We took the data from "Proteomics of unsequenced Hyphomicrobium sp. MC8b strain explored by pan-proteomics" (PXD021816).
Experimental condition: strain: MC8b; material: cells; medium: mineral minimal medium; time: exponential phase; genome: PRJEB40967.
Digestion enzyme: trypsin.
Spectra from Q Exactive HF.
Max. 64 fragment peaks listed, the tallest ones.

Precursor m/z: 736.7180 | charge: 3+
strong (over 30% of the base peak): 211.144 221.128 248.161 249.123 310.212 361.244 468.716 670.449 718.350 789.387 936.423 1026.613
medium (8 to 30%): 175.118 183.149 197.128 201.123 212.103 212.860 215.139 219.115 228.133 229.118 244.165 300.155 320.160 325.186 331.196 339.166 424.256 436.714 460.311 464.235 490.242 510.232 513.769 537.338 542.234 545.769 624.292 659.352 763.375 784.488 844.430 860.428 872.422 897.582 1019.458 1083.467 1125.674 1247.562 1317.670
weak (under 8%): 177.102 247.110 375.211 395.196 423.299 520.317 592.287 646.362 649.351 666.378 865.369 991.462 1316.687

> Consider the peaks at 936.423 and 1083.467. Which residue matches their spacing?
Gap of 147.044 observed, consistent with residue mass 147.035 for methionine (M) with oxidation.

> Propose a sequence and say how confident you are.
AFRDLDAM[+15.9949]M[+15.9949]VEINPLVITK
Chance of being right: 99%

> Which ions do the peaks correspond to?
248.161 [y2] | 361.244 [y3] | 460.311 [y4] | 670.449 [y6] | 784.488 [y7] | 897.582 [y8] | 1026.613 [y9] | 1125.674 [y10] | 219.115 [b2] | 375.211 [b3] | 490.242 [b4] | 718.350 [b6] | 789.387 [b7] | 395.196 [b7 2+] | 936.423 [b8] | 468.716 [b8 2+] | 1083.467 [b9] | 542.234 [b9 2+] | 872.422 [b8-CH4SO] | 1019.458 [b9-CH4SO] | 183.149 [internal PL-CO] | 197.128 [internal IT-H2O] | 201.123 [internal DL-CO] | 211.144 [internal PL] | 212.103 [internal NP] | 215.139 [internal IT] | 228.133 [internal IN] | 229.118 [internal DL] | 247.110 [internal M[+15.9949]V] | 300.155 [internal LDA] | 310.212 [internal PLV] | 325.186 [internal INP] | 423.299 [internal PLVI] | 424.256 [internal NPLV]

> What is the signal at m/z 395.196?
Ion: b7 2+. m/z: 395.196. Corresponds to the first 7 residues (AFRDLDA), charge 2+.

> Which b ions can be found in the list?
b2, b3, b4, b6, b7, b8 and b9.

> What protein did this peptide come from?
Succinate--CoA ligase [ADP-forming] subunit beta (sucC, A0A1I7NRW1, Hyphomicrobium facile), residues 186 to 204 (shared; other genes: 1).